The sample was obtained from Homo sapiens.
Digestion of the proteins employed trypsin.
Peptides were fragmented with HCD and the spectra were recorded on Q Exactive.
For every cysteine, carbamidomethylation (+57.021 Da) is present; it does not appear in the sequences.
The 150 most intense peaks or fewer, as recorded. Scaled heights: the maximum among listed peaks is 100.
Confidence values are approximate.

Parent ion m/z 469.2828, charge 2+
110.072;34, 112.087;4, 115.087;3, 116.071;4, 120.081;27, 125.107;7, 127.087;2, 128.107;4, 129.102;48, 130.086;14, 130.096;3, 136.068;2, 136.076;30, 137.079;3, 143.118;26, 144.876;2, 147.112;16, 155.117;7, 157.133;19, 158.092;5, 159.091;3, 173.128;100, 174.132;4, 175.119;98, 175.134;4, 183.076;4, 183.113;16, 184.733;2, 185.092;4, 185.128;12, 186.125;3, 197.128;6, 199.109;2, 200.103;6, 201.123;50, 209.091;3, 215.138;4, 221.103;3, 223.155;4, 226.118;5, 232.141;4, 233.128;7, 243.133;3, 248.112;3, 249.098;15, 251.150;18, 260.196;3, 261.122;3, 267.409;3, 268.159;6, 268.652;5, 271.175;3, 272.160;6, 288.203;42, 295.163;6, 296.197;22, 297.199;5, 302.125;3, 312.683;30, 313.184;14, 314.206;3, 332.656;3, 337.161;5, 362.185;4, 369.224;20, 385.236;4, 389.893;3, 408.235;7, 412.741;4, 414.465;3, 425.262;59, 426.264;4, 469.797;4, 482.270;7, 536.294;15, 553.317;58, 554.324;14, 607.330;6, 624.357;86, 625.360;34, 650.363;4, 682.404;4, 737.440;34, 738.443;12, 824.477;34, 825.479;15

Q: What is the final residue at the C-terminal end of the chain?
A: Arginine, i.e. R.

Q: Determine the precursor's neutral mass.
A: The m/z less the proton mass (1.00728), all multiplied by 2, is 936.551 Da.

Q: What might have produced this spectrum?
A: LSLAQHLR [99%]

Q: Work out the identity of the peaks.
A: 110.072 (immonium H); 112.087 (immonium R-NH3); 157.133 (internal-LA-CO); 158.092 (y1-NH3); 173.128 (a2); 174.132 (a2 M+1); 175.119 (y1); 183.113 (b2-H2O); 185.128 (internal-LA); 200.103 (internal-AQ); 201.123 (b2); 223.155 (internal-HL-CO); 251.150 (internal-HL); 268.652 (y4-NH3²⁺); 271.175 (y2-NH3); 272.160 (internal-SLA); 288.203 (y2); 296.197 (b3-H2O); 297.199 (b3-H2O M+1); 312.683 (y5²⁺); 313.184 (y5²⁺ M+1); 314.206 (b3); 337.161 (internal-AQH); 369.224 (y6²⁺); 408.235 (y3-NH3); 412.741 (y7²⁺); 425.262 (y3); 426.264 (y3 M+1); 536.294 (y4-NH3); 553.317 (y4); 554.324 (y4 M+1); 607.330 (y5-NH3); 624.357 (y5); 625.360 (y5 M+1); 650.363 (b6); 737.440 (y6); 738.443 (y6 M+1); 824.477 (y7); 825.479 (y7 M+1)

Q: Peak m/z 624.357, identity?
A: m/z 624.357 is due to y5, that is, the last 5 residues (AQHLR), charge 1+.